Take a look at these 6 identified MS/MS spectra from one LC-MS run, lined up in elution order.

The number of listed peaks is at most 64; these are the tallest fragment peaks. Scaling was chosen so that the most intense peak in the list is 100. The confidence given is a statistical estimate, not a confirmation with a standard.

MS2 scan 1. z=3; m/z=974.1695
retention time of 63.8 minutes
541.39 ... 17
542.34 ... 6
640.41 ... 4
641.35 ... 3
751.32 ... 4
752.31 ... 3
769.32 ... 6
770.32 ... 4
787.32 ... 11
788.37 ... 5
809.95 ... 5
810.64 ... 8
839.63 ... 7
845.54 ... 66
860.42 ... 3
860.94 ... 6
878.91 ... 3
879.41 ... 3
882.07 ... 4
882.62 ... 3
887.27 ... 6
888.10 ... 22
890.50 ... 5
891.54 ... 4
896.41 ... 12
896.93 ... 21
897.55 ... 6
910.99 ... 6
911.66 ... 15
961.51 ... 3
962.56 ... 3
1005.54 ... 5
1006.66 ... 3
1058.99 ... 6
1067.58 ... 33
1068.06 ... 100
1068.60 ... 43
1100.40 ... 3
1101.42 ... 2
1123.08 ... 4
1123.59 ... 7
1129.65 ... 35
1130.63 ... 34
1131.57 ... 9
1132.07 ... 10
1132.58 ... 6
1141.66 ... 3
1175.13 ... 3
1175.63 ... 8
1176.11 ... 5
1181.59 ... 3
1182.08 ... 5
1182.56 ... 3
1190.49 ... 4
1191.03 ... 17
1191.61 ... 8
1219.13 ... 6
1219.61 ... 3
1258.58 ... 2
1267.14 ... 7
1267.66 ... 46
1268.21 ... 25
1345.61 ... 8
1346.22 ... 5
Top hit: GSDQPSSQPTDTTGK[+304.2071]PAASYVPLVGR (0.99)
Peak annotations:
541.39 ... 17 "y5"
542.34 ... 6 "y5 isotope"
640.41 ... 4 "y6"
641.35 ... 3 "?"
751.32 ... 4 "?"
752.31 ... 3 "?"
769.32 ... 6 "b8-H2O"
770.32 ... 4 "?"
787.32 ... 11 "b8"
788.37 ... 5 "b8 isotope"
809.95 ... 5 "?"
810.64 ... 8 "?"
839.63 ... 7 "?"
845.54 ... 66 "y22+++"
860.42 ... 3 "?"
860.94 ... 6 "?"
878.91 ... 3 "?"
879.41 ... 3 "?"
882.07 ... 4 "?"
882.62 ... 3 "?"
887.27 ... 6 "?"
888.10 ... 22 "y23+++ or b15-NH3++"
890.50 ... 5 "y8"
891.54 ... 4 "y8 isotope"
896.41 ... 12 "?"
896.93 ... 21 "b15++"
897.55 ... 6 "?"
910.99 ... 6 "?"
911.66 ... 15 "?"
961.51 ... 3 "y9"
962.56 ... 3 "?"
1005.54 ... 5 "?"
1006.66 ... 3 "?"
1058.99 ... 6 "?"
1067.58 ... 33 "?"
1068.06 ... 100 "y18++"
1068.60 ... 43 "?"
1100.40 ... 3 "b11"
1101.42 ... 2 "b11 isotope"
1123.08 ... 4 "?"
1123.59 ... 7 "?"
1129.65 ... 35 "y11"
1130.63 ... 34 "?"
1131.57 ... 9 "?"
1132.07 ... 10 "y19++ or b20-H2O++"
1132.58 ... 6 "?"
1141.66 ... 3 "?"
1175.13 ... 3 "?"
1175.63 ... 8 "y20++"
1176.11 ... 5 "?"
1181.59 ... 3 "?"
1182.08 ... 5 "?"
1182.56 ... 3 "?"
1190.49 ... 4 "?"
1191.03 ... 17 "b21++"
1191.61 ... 8 "?"
1219.13 ... 6 "?"
1219.61 ... 3 "?"
1258.58 ... 2 "?"
1267.14 ... 7 "?"
1267.66 ... 46 "y22++"
1268.21 ... 25 "?"
1345.61 ... 8 "?"
1346.22 ... 5 "?"

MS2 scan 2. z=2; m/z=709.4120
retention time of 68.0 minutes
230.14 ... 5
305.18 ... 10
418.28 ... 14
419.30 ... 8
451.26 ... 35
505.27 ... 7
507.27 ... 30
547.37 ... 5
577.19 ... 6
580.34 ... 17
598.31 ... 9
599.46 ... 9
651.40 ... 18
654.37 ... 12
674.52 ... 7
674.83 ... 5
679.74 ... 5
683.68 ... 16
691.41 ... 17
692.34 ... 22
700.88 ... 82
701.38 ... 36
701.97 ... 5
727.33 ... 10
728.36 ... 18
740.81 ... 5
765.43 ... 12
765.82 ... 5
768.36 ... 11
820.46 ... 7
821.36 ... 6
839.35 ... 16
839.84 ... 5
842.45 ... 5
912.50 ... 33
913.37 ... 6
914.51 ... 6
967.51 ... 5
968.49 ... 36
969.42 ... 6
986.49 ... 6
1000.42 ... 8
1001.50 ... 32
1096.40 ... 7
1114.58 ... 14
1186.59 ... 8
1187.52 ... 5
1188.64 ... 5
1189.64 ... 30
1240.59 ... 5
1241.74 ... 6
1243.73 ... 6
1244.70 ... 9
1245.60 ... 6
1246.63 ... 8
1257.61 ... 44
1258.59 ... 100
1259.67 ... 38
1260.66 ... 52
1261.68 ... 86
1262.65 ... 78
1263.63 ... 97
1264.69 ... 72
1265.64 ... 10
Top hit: [+304.2071]-LSADEFK[+304.2071] (0.85)
Peak annotations:
230.14 ... 5 "?"
305.18 ... 10 "?"
418.28 ... 14 "b1"
419.30 ... 8 "?"
451.26 ... 35 "y1"
505.27 ... 7 "b2"
507.27 ... 30 "?"
547.37 ... 5 "?"
577.19 ... 6 "?"
580.34 ... 17 "y2-H2O"
598.31 ... 9 "y2"
599.46 ... 9 "?"
651.40 ... 18 "?"
654.37 ... 12 "?"
674.52 ... 7 "?"
674.83 ... 5 "?"
679.74 ... 5 "?"
683.68 ... 16 "?"
691.41 ... 17 "b4"
692.34 ... 22 "?"
700.88 ... 82 "precursor-H2O++"
701.38 ... 36 "precursor-NH3++"
701.97 ... 5 "?"
727.33 ... 10 "y3"
728.36 ... 18 "?"
740.81 ... 5 "?"
765.43 ... 12 "?"
765.82 ... 5 "?"
768.36 ... 11 "?"
820.46 ... 7 "b5"
821.36 ... 6 "?"
839.35 ... 16 "?"
839.84 ... 5 "?"
842.45 ... 5 "y4"
912.50 ... 33 "?"
913.37 ... 6 "?"
914.51 ... 6 "?"
967.51 ... 5 "b6"
968.49 ... 36 "?"
969.42 ... 6 "?"
986.49 ... 6 "?"
1000.42 ... 8 "y6"
1001.50 ... 32 "?"
1096.40 ... 7 "?"
1114.58 ... 14 "?"
1186.59 ... 8 "?"
1187.52 ... 5 "?"
1188.64 ... 5 "?"
1189.64 ... 30 "?"
1240.59 ... 5 "?"
1241.74 ... 6 "?"
1243.73 ... 6 "?"
1244.70 ... 9 "?"
1245.60 ... 6 "?"
1246.63 ... 8 "?"
1257.61 ... 44 "?"
1258.59 ... 100 "?"
1259.67 ... 38 "?"
1260.66 ... 52 "?"
1261.68 ... 86 "?"
1262.65 ... 78 "?"
1263.63 ... 97 "?"
1264.69 ... 72 "?"
1265.64 ... 10 "?"

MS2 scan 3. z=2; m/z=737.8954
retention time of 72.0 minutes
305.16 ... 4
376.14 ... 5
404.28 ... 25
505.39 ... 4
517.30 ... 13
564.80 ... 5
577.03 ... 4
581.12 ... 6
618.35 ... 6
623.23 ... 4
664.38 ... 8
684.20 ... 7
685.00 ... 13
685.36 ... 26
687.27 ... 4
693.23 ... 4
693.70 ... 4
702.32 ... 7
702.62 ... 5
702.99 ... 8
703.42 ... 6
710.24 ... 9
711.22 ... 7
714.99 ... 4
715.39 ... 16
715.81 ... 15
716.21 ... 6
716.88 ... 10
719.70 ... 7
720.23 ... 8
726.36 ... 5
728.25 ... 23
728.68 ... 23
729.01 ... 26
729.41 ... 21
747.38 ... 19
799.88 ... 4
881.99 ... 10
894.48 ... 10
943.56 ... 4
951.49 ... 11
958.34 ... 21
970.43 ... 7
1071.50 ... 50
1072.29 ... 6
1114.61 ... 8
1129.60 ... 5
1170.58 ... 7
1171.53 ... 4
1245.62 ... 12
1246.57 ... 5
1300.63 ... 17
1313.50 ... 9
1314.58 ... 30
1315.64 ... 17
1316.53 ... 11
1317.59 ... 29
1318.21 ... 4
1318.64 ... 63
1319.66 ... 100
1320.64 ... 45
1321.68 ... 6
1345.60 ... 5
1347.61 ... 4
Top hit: [+304.2071]-VITEFGYGER (0.99)
Peak annotations:
305.16 ... 4 "?"
376.14 ... 5 "a1"
404.28 ... 25 "b1"
505.39 ... 4 "?"
517.30 ... 13 "b2"
564.80 ... 5 "?"
577.03 ... 4 "?"
581.12 ... 6 "y5"
618.35 ... 6 "b3"
623.23 ... 4 "?"
664.38 ... 8 "?"
684.20 ... 7 "?"
685.00 ... 13 "?"
685.36 ... 26 "?"
687.27 ... 4 "?"
693.23 ... 4 "?"
693.70 ... 4 "?"
702.32 ... 7 "?"
702.62 ... 5 "?"
702.99 ... 8 "?"
703.42 ... 6 "?"
710.24 ... 9 "y6-H2O"
711.22 ... 7 "?"
714.99 ... 4 "?"
715.39 ... 16 "?"
715.81 ... 15 "?"
716.21 ... 6 "?"
716.88 ... 10 "?"
719.70 ... 7 "?"
720.23 ... 8 "?"
726.36 ... 5 "?"
728.25 ... 23 "y6"
728.68 ... 23 "?"
729.01 ... 26 "precursor-H2O++"
729.41 ... 21 "?"
747.38 ... 19 "b4"
799.88 ... 4 "?"
881.99 ... 10 "?"
894.48 ... 10 "b5"
943.56 ... 4 "?"
951.49 ... 11 "b6"
958.34 ... 21 "y8"
970.43 ... 7 "?"
1071.50 ... 50 "y9"
1072.29 ... 6 "?"
1114.61 ... 8 "b7"
1129.60 ... 5 "?"
1170.58 ... 7 "?"
1171.53 ... 4 "?"
1245.62 ... 12 "?"
1246.57 ... 5 "?"
1300.63 ... 17 "b9"
1313.50 ... 9 "?"
1314.58 ... 30 "?"
1315.64 ... 17 "?"
1316.53 ... 11 "?"
1317.59 ... 29 "?"
1318.21 ... 4 "?"
1318.64 ... 63 "?"
1319.66 ... 100 "?"
1320.64 ... 45 "?"
1321.68 ... 6 "?"
1345.60 ... 5 "?"
1347.61 ... 4 "?"

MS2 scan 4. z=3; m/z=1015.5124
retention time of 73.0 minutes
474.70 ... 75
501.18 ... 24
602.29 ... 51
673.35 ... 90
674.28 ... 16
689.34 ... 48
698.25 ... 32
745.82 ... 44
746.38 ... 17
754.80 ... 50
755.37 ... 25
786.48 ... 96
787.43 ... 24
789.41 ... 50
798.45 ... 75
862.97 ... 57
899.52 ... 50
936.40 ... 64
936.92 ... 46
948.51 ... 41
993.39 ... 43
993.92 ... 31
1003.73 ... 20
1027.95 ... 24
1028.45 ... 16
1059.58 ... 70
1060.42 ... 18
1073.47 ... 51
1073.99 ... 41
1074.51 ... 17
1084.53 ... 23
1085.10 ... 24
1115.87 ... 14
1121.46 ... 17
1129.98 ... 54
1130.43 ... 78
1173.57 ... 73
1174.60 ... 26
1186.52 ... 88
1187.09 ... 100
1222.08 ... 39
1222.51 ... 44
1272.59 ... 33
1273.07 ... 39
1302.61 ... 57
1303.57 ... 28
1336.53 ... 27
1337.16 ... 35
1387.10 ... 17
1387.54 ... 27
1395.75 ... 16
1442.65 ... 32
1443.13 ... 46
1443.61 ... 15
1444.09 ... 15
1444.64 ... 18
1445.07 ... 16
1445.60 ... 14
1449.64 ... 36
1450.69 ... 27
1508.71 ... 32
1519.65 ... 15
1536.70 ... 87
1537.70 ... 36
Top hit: [+304.2071]-RVEGSDGTTSTLSFENC[+57.0215]IIATGATPR (0.99)
Peak annotations:
474.70 ... 75 "b6++"
501.18 ... 24 "y5"
602.29 ... 51 "y6"
673.35 ... 90 "y7"
674.28 ... 16 "y7 isotope"
689.34 ... 48 "b3"
698.25 ... 32 "b11++"
745.82 ... 44 "?"
746.38 ... 17 "b4"
754.80 ... 50 "b12++"
755.37 ... 25 "?"
786.48 ... 96 "y8"
787.43 ... 24 "y8 isotope"
789.41 ... 50 "?"
798.45 ... 75 "b13++"
862.97 ... 57 "?"
899.52 ... 50 "y9"
936.40 ... 64 "b15++"
936.92 ... 46 "?"
948.51 ... 41 "b6"
993.39 ... 43 "b16++"
993.92 ... 31 "?"
1003.73 ... 20 "?"
1027.95 ... 24 "?"
1028.45 ... 16 "?"
1059.58 ... 70 "y10"
1060.42 ... 18 "y10 isotope"
1073.47 ... 51 "b17++"
1073.99 ... 41 "?"
1074.51 ... 17 "?"
1084.53 ... 23 "?"
1085.10 ... 24 "?"
1115.87 ... 14 "?"
1121.46 ... 17 "b18-NH3++ or b18-H2O++"
1129.98 ... 54 "?"
1130.43 ... 78 "b18++"
1173.57 ... 73 "y11"
1174.60 ... 26 "y11 isotope"
1186.52 ... 88 "b19++"
1187.09 ... 100 "?"
1222.08 ... 39 "?"
1222.51 ... 44 "b20++"
1272.59 ... 33 "?"
1273.07 ... 39 "b21++"
1302.61 ... 57 "y12"
1303.57 ... 28 "y12 isotope"
1336.53 ... 27 "?"
1337.16 ... 35 "b23++"
1387.10 ... 17 "?"
1387.54 ... 27 "b24++"
1395.75 ... 16 "b11"
1442.65 ... 32 "?"
1443.13 ... 46 "?"
1443.61 ... 15 "?"
1444.09 ... 15 "?"
1444.64 ... 18 "?"
1445.07 ... 16 "?"
1445.60 ... 14 "?"
1449.64 ... 36 "y13"
1450.69 ... 27 "y13 isotope"
1508.71 ... 32 "b12"
1519.65 ... 15 "y14-NH3"
1536.70 ... 87 "y14"
1537.70 ... 36 "y14 isotope"

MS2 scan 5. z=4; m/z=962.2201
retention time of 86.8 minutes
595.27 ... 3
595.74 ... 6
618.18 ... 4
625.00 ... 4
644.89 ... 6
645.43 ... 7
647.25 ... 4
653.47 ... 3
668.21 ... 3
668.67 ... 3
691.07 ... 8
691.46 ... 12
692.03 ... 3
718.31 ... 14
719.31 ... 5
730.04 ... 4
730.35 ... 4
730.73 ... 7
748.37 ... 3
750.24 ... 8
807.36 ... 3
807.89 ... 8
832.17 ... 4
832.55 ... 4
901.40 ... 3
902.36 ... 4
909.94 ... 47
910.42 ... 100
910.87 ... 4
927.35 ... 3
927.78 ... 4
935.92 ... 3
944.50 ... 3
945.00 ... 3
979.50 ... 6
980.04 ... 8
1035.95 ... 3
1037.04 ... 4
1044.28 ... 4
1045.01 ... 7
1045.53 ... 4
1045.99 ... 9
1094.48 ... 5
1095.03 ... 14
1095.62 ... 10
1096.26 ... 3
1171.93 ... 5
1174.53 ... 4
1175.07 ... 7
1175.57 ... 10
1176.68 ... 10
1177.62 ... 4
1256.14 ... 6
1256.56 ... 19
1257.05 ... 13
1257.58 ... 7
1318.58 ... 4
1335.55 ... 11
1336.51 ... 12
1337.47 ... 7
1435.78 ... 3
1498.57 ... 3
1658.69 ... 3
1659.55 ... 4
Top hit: [+304.2071]-FIAVHPYGVPLDSTSSIVC[+57.0215]YPNYENPANTC[+57.0215]R (0.90)
Peak annotations:
595.27 ... 3 "?"
595.74 ... 6 "?"
618.18 ... 4 "?"
625.00 ... 4 "?"
644.89 ... 6 "?"
645.43 ... 7 "?"
647.25 ... 4 "?"
653.47 ... 3 "?"
668.21 ... 3 "?"
668.67 ... 3 "?"
691.07 ... 8 "?"
691.46 ... 12 "?"
692.03 ... 3 "?"
718.31 ... 14 "y6"
719.31 ... 5 "y6 isotope"
730.04 ... 4 "?"
730.35 ... 4 "?"
730.73 ... 7 "?"
748.37 ... 3 "?"
750.24 ... 8 "?"
807.36 ... 3 "?"
807.89 ... 8 "?"
832.17 ... 4 "?"
832.55 ... 4 "y7"
901.40 ... 3 "?"
902.36 ... 4 "?"
909.94 ... 47 "?"
910.42 ... 100 "?"
910.87 ... 4 "?"
927.35 ... 3 "?"
927.78 ... 4 "?"
935.92 ... 3 "?"
944.50 ... 3 "?"
945.00 ... 3 "b15++"
979.50 ... 6 "?"
980.04 ... 8 "?"
1035.95 ... 3 "?"
1037.04 ... 4 "?"
1044.28 ... 4 "?"
1045.01 ... 7 "?"
1045.53 ... 4 "?"
1045.99 ... 9 "?"
1094.48 ... 5 "?"
1095.03 ... 14 "b18++"
1095.62 ... 10 "?"
1096.26 ... 3 "?"
1171.93 ... 5 "?"
1174.53 ... 4 "?"
1175.07 ... 7 "?"
1175.57 ... 10 "?"
1176.68 ... 10 "?"
1177.62 ... 4 "?"
1256.14 ... 6 "?"
1256.56 ... 19 "b20++"
1257.05 ... 13 "?"
1257.58 ... 7 "?"
1318.58 ... 4 "y11-NH3"
1335.55 ... 11 "y11"
1336.51 ... 12 "?"
1337.47 ... 7 "?"
1435.78 ... 3 "?"
1498.57 ... 3 "y12"
1658.69 ... 3 "y13"
1659.55 ... 4 "y13 isotope"

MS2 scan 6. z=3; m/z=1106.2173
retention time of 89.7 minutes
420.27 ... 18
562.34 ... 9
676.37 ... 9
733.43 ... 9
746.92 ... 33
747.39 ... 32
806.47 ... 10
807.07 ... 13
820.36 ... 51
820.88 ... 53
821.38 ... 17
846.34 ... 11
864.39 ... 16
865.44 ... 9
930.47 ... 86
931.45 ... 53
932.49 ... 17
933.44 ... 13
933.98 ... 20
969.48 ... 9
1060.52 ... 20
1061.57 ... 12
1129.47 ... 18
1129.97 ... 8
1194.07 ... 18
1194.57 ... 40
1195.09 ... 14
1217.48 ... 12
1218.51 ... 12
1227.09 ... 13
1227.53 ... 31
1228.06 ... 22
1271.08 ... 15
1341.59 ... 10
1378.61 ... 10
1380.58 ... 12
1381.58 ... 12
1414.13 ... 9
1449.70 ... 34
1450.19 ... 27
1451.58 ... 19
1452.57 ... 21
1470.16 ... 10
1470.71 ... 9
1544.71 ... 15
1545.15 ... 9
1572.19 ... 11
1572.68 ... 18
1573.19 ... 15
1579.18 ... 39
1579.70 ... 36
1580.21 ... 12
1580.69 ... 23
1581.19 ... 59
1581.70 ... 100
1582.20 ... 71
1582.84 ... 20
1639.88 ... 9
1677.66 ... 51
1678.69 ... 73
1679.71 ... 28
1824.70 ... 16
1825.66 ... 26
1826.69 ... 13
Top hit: [+304.2071]-DAANTSPVK[+304.2071]FPEAYDGDFFAGEFGR (0.99)
Peak annotations:
420.27 ... 18 "b1"
562.34 ... 9 "b3"
676.37 ... 9 "b4"
733.43 ... 9 "?"
746.92 ... 33 "b9++"
747.39 ... 32 "?"
806.47 ... 10 "?"
807.07 ... 13 "?"
820.36 ... 51 "?"
820.88 ... 53 "b10++"
821.38 ... 17 "?"
846.34 ... 11 "b6-H2O"
864.39 ... 16 "b6"
865.44 ... 9 "b6 isotope"
930.47 ... 86 "y8"
931.45 ... 53 "y8 isotope"
932.49 ... 17 "?"
933.44 ... 13 "?"
933.98 ... 20 "b12++"
969.48 ... 9 "b13++"
1060.52 ... 20 "b8"
1061.57 ... 12 "b8 isotope"
1129.47 ... 18 "y17++"
1129.97 ... 8 "?"
1194.07 ... 18 "?"
1194.57 ... 40 "b17++"
1195.09 ... 14 "?"
1217.48 ... 12 "y11"
1218.51 ... 12 "?"
1227.09 ... 13 "?"
1227.53 ... 31 "y19++"
1228.06 ... 22 "?"
1271.08 ... 15 "y20++"
1341.59 ... 10 "b19++"
1378.61 ... 10 "y22++"
1380.58 ... 12 "y12"
1381.58 ... 12 "y12 isotope"
1414.13 ... 9 "y23++"
1449.70 ... 34 "y24++"
1450.19 ... 27 "?"
1451.58 ... 19 "y13"
1452.57 ... 21 "y13 isotope"
1470.16 ... 10 "b22++"
1470.71 ... 9 "?"
1544.71 ... 15 "?"
1545.15 ... 9 "?"
1572.19 ... 11 "b24++"
1572.68 ... 18 "?"
1573.19 ... 15 "?"
1579.18 ... 39 "?"
1579.70 ... 36 "?"
1580.21 ... 12 "?"
1580.69 ... 23 "?"
1581.19 ... 59 "?"
1581.70 ... 100 "?"
1582.20 ... 71 "?"
1582.84 ... 20 "?"
1639.88 ... 9 "b10"
1677.66 ... 51 "y15"
1678.69 ... 73 "?"
1679.71 ... 28 "?"
1824.70 ... 16 "y16"
1825.66 ... 26 "?"
1826.69 ... 13 "?"

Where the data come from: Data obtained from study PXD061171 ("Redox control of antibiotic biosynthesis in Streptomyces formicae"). Derived from Streptomyces formicae. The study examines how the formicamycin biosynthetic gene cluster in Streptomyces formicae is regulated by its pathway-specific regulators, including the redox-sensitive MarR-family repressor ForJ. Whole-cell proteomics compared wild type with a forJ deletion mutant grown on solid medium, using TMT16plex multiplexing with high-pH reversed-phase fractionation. Protease for the digest: trypsin. Instrument and fragmentation method: Orbitrap Eclipse, CID. Fragment masses are of low resolution, good to about 0.5 m/z.